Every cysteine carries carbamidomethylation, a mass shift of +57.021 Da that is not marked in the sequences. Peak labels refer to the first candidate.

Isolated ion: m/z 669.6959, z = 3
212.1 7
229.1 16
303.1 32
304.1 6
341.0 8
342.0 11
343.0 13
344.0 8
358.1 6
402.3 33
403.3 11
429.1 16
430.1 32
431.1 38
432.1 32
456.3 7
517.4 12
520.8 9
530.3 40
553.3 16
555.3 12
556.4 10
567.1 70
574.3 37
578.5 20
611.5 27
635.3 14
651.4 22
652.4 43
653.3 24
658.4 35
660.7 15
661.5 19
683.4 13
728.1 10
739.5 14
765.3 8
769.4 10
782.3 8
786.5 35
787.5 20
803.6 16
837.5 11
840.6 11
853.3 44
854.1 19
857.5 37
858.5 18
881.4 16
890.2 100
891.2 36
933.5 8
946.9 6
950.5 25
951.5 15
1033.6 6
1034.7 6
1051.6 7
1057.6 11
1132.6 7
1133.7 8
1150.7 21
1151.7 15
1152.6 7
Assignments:
212.1  b2-NH3
229.1  b2
303.1  y2
402.3  y3
403.3  y3 iso1
517.4  b10-H2O++
530.3  y4
553.3  b5
567.1  b11-H2O++
611.5  b12++
635.3  b6-NH3
652.4  b6
653.3  b6 iso1
658.4  y5
728.1  y13++
739.5  b14++
769.4  y6-NH3
786.5  y6
787.5  y6 iso1
803.6  b15++
837.5  b8
853.3  b16++
857.5  y7
858.5  y7 iso1
890.2  y16++
933.5  b9-NH3
946.9  y17++
950.5  b9
951.5  b9 iso1
1033.6  b10-H2O
1051.6  b10
1057.6  y9
1132.6  b11-H2O
1133.7  b11-NH3
1150.7  b11
1151.7  b11 iso1
Call: NNPQVVNAITVAQQQVQR
Match confidence: 99%
Modified residues: none | Formula: C84H143N29O28 | Calculated mass: 2006.0657 Da | Precursor mass error: +0.1 ppm | Cleavages seen: 13 of 17 | Measured neutral mass: 2006.066 Da

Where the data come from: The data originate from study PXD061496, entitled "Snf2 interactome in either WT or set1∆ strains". This sample is of Saccharomyces cerevisiae origin. Experimental condition: material: Snf2-GFP affinity purification; extract: GFP nanobody pull-down, in-gel trypsin digest. The digestion used trypsin. Instrument of acquisition: Orbitrap Fusion. Low-resolution MS/MS; allow 0.5 m/z on fragment masses.